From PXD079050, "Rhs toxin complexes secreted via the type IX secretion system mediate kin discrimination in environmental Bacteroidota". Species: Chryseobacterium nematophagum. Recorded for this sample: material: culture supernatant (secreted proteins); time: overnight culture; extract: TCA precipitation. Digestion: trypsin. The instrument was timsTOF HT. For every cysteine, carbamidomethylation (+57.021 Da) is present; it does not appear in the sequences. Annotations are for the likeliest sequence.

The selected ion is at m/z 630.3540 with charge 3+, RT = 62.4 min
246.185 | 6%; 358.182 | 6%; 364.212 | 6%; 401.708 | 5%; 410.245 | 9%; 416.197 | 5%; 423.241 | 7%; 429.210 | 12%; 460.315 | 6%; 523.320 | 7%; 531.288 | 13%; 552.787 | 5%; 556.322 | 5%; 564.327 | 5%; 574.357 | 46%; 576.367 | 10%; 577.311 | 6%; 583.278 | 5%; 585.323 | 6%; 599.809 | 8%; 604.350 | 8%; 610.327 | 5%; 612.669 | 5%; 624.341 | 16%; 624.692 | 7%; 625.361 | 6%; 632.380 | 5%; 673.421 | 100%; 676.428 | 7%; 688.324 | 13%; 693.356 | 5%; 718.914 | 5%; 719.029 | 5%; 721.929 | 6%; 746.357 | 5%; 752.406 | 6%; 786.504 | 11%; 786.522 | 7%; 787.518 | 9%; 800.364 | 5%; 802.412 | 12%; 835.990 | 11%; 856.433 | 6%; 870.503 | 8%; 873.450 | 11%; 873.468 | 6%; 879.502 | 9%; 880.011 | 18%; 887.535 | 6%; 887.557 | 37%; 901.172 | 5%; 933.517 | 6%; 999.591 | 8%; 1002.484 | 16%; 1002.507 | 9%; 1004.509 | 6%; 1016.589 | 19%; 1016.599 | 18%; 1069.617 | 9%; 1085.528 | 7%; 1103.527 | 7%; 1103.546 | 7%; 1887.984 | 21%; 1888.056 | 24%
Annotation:
246.19  y2
401.71  b7^2
460.32  y4
574.36  y5
599.81  b11-H2O^2
624.34  prec-H2O^3
673.42  y6
721.93  y13^2
786.50  y7
802.41  b7
835.99  y15^2
856.43  b8-NH3
870.50  y16-H2O^2
873.45  b8
879.50  y16^2
880.01  y16^2+i
887.56  y8
999.59  y9-NH3
1002.48  b9
1016.60  y9
1069.62  y10-H2O
1085.53  b10-H2O
1103.55  b10
Call: MSDLKNLAETLVNLTVK
Assignment confidence: confident
Chemical formula: C82H145N21O27S; Monoisotopic mass: 1888.0339 Da; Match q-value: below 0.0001; From protein: Large ribosomal subunit protein bL12 (rplL, A0A3M7L5P5); Residues: 1-17; Precursor neutral mass: 1888.040 Da; Stretches of unproven order: D3-L4, K5-L7, L14-T15, V16-K17